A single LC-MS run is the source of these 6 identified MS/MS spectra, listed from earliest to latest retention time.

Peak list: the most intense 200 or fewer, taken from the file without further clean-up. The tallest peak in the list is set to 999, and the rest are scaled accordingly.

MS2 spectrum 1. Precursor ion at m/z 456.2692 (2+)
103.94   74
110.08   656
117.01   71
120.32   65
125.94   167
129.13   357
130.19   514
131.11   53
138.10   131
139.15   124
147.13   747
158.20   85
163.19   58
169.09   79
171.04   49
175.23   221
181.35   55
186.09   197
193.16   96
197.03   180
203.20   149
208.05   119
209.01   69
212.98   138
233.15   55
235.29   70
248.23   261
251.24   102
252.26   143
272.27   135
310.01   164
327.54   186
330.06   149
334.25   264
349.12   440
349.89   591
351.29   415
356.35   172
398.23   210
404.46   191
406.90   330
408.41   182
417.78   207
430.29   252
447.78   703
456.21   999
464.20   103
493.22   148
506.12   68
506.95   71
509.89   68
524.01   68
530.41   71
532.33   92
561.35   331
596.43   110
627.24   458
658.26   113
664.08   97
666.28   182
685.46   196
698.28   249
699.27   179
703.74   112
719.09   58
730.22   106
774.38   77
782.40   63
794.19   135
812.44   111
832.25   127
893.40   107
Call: VNHIVTTK
Estimated confidence: 99%
Elemental formula: C40H70N12O12
Error: +0.3 ppm
Backbone bonds with an ion: 7 of 7
Peak annotations: 147.13 (y1), 248.23 (y2), 349.12 (y3), 561.35 (y5), 698.28 (y6), 349.89 (y6++), 812.44 (y7), 406.90 (y7++), 351.29 (b3), 464.20 (b4), 129.13 (y1-H2O), 197.03 (b2-NH3), 334.25 (b3-NH3), 186.09 (a2), 110.08 (H immonium)

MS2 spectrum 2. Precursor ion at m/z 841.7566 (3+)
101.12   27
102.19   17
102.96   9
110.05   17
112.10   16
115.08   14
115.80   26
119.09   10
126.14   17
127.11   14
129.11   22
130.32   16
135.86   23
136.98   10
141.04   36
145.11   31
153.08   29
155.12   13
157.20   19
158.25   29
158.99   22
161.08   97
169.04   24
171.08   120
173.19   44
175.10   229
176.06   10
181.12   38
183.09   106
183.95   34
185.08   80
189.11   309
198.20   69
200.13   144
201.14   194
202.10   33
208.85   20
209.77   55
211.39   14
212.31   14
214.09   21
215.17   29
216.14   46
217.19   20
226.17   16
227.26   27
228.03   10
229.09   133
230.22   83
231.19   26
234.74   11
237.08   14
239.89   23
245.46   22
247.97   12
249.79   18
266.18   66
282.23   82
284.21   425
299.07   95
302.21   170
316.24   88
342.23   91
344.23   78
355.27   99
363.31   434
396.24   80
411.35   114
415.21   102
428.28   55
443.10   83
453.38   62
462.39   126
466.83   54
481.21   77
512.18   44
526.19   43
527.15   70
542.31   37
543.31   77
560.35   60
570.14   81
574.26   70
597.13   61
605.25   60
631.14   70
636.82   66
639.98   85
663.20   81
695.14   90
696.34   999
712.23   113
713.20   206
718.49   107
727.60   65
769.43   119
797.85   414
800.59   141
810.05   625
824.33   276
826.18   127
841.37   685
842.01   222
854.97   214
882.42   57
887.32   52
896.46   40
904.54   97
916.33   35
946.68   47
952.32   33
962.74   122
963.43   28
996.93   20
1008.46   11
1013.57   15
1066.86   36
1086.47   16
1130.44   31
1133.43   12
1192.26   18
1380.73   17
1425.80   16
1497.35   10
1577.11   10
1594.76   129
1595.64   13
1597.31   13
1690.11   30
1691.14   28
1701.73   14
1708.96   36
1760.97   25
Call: TSLASGAQVNPTTQDNKNPHVTSR
Estimated confidence: 99%
Elemental formula: C103H171N35O39
Error: +0.2 ppm
Backbone bonds with an ion: 10 of 23
Peak annotations: 175.10 (y1), 363.31 (y3), 462.39 (y4), 696.34 (y6), 1594.76 (y14), 797.85 (y14++), 1708.96 (y15), 854.97 (y15++), 904.54 (y16++), 189.11 (b2), 302.21 (b3), 962.74 (b19++), 171.08 (b2-H2O), 284.21 (b3-H2O), 355.27 (b4-H2O), 161.08 (a2), 560.35 (a7), 110.05 (H immonium), 1595.64 (y14 iso1)

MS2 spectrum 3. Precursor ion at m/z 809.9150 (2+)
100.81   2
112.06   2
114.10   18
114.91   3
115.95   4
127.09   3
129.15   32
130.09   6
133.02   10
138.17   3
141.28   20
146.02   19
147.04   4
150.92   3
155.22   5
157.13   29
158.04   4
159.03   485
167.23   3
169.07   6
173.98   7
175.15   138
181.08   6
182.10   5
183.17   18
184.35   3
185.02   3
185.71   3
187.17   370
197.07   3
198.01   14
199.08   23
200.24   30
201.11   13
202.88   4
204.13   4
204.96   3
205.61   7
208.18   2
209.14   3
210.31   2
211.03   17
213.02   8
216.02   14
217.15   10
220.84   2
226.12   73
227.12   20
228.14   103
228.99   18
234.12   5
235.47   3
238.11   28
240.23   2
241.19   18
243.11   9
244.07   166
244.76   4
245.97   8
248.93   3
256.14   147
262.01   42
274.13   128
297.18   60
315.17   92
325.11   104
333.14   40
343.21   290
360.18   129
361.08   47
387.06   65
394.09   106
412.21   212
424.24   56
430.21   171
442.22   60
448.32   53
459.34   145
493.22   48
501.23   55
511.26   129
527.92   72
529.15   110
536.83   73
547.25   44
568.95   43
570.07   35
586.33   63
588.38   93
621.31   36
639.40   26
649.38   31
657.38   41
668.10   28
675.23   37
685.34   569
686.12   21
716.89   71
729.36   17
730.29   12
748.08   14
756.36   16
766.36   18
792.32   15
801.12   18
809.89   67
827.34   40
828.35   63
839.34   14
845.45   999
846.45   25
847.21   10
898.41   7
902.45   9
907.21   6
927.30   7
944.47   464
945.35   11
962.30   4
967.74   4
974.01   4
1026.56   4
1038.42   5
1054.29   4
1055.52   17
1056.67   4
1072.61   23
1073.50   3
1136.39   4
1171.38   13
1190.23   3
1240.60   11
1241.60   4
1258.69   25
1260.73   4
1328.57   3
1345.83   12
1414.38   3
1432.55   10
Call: SVSSSVQVC[Carbamidomethyl]PEVGKR
Estimated confidence: 99%
Elemental formula: C66H115N21O24S
Error: +0.6 ppm
Backbone bonds with an ion: 12 of 14
Peak annotations: 175.15 (y1), 360.18 (y3), 459.34 (y4), 588.38 (y5), 685.34 (y6), 845.45 (y7), 944.47 (y8), 1072.61 (y9), 536.83 (y9++), 586.33 (y10++), 1258.69 (y11), 716.89 (y13++), 187.17 (b2), 274.13 (b3), 448.32 (b5), 547.25 (b6), 675.23 (b7), 157.13 (y1-H2O), 442.22 (y4-NH3), 827.34 (y7-H2O), 828.35 (y7-NH3), 256.14 (b3-H2O), 430.21 (b5-H2O), 529.15 (b6-H2O), 657.38 (b7-H2O), 159.03 (a2), 333.14 (a4), 343.21 (b4-H2O or y3-NH3), 846.45 (y7 iso1), 945.35 (y8 iso1), 1073.50 (y9 iso1)

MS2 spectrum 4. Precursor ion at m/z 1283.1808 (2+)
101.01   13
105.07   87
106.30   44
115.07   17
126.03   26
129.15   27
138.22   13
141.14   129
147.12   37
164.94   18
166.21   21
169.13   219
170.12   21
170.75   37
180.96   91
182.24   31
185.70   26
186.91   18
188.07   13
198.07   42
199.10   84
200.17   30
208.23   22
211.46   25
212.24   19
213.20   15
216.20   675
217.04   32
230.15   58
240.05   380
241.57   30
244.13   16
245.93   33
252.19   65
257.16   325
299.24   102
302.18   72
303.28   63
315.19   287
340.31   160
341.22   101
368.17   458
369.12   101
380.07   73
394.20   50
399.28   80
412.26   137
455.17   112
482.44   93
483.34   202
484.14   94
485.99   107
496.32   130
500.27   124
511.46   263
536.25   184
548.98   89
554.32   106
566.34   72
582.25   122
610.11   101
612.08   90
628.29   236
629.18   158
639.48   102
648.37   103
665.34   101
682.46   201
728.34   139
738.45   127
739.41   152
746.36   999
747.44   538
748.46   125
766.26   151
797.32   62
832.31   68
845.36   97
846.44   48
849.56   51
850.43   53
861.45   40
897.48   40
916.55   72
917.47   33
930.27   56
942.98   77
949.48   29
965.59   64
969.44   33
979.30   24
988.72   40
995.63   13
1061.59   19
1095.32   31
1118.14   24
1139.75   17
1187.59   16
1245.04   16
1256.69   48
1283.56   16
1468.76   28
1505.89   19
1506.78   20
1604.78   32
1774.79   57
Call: SQVPAAQPTAETKPATAAVPTSQSVK
Estimated confidence: 98%
Elemental formula: C110H185N31O39
Error: +1.0 ppm
Backbone bonds with an ion: 11 of 25
Peak annotations: 147.12 (y1), 746.36 (y7), 916.55 (y9), 1256.69 (y13), 216.20 (b2), 315.19 (b3), 412.26 (b4), 483.34 (b5), 554.32 (b6), 682.46 (b7), 739.41 (b15++), 129.15 (y1-H2O), 1468.76 (y15-NH3), 198.07 (b2-H2O), 199.10 (b2-NH3), 394.20 (b4-H2O), 536.25 (b6-H2O), 665.34 (b7-NH3), 747.44 (y7 iso1), 917.47 (y9 iso1)

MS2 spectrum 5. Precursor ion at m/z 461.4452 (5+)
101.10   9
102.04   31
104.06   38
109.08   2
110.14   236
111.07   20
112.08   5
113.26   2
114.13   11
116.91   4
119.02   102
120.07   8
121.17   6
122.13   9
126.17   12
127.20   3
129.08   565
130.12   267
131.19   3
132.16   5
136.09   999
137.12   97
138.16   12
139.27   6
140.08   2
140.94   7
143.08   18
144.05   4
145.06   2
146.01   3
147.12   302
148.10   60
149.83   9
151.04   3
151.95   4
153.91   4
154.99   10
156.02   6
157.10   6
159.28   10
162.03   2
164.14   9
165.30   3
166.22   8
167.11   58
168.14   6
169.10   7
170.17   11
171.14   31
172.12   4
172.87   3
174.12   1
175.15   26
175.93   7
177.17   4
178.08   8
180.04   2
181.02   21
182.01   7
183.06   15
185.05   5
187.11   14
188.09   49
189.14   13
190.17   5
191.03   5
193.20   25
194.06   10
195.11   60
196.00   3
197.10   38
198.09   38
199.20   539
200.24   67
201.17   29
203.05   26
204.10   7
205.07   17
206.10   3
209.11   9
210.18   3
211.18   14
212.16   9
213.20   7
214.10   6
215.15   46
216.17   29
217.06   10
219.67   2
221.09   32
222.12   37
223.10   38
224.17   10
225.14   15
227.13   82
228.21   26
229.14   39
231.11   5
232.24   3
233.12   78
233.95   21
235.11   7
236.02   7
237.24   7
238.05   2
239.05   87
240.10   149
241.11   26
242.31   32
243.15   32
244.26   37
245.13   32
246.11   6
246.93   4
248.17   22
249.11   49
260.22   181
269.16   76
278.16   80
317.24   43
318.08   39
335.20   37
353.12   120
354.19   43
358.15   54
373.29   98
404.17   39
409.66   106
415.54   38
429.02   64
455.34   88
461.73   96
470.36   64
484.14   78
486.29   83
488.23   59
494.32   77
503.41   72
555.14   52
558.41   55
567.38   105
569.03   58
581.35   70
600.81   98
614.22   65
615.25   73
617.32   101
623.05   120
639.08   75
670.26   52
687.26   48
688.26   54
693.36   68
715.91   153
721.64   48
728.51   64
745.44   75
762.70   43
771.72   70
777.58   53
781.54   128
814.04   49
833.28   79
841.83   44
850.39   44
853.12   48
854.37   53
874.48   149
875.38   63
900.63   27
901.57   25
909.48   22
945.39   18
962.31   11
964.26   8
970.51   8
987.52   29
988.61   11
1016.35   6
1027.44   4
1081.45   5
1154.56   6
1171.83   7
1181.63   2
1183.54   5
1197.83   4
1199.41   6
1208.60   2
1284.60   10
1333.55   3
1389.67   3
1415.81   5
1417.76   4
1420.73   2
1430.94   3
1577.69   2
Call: LIYNTHMADEKLEKDEIIK
Estimated confidence: 99%
Elemental formula: C102H167N25O33S
Error: +0.8 ppm
Backbone bonds with an ion: 13 of 18
Peak annotations: 147.12 (y1), 260.22 (y2), 373.29 (y3), 617.32 (y5), 745.44 (y6), 874.48 (y7), 987.52 (y8), 494.32 (y8++), 558.41 (y9++), 623.05 (y10++), 781.54 (y13++), 567.38 (y14+++), 900.63 (y15++), 600.81 (y15+++), 227.13 (b2), 129.08 (y1-H2O), 243.15 (y2-NH3), 409.66 (y10-H2O+++), 486.29 (b4-H2O), 199.20 (a2), 104.06 (M immonium), 110.14 (H immonium), 136.09 (Y immonium), 875.38 (y7 iso1), 988.61 (y8 iso1)

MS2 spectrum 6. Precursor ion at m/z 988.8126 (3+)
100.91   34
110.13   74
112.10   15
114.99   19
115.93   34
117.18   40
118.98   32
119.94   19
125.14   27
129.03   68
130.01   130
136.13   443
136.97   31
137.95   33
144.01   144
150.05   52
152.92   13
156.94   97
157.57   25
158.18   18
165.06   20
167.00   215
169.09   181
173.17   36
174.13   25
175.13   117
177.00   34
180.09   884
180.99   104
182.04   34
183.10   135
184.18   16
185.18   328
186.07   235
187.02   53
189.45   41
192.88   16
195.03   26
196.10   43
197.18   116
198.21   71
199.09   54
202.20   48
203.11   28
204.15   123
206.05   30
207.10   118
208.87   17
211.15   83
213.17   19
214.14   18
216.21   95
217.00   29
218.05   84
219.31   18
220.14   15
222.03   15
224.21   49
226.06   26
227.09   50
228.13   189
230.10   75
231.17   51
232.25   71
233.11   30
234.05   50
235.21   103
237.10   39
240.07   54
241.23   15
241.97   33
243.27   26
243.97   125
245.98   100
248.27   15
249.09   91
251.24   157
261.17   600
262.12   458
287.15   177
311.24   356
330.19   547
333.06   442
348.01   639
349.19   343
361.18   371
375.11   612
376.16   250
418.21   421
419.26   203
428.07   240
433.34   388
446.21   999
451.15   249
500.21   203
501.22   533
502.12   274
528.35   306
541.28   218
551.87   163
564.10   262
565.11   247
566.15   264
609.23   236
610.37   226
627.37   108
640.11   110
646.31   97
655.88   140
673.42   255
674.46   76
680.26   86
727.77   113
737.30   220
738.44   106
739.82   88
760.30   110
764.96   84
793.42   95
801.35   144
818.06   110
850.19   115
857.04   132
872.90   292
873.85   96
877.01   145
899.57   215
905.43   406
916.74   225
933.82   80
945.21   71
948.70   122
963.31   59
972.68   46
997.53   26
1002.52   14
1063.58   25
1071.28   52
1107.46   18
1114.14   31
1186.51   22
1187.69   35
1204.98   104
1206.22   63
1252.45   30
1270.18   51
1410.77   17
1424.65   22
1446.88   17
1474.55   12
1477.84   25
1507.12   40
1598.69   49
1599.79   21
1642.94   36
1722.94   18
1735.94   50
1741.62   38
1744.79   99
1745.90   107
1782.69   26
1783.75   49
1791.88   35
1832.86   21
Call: LM[Oxidation]NAYPSYISPIGC[Carbamidomethyl]LPAHLLGDM[Oxidation]WGR
Estimated confidence: 99%
Elemental formula: C133H202N34O37S3
Error: +0.9 ppm
Backbone bonds with an ion: 14 of 25
Peak annotations: 175.13 (y1), 232.25 (y2), 418.21 (y3), 680.26 (y5), 737.30 (y6), 850.19 (y7), 1598.69 (y14), 905.43 (y16++), 948.70 (y17++), 261.17 (b2), 375.11 (b3), 446.21 (b4), 609.23 (b5), 793.42 (b7), 1791.88 (y16-NH3), 428.07 (b4-H2O), 110.13 (H immonium), 136.13 (Y immonium), 738.44 (y6 iso1), 1599.79 (y14 iso1)

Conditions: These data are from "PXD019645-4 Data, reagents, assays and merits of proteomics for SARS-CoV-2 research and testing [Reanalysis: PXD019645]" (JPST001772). Spectral libraries for DIA and PRM assays of viral proteins were also generated. Cell lysates digested, fractionated, analysed by LC-MS/MS on an Orbitrap Fusion Lumos. Digestion: trypsin. Data acquired on Orbitrap Fusion Lumos. Fragments were measured at unit resolution, so match them within 0.5 m/z.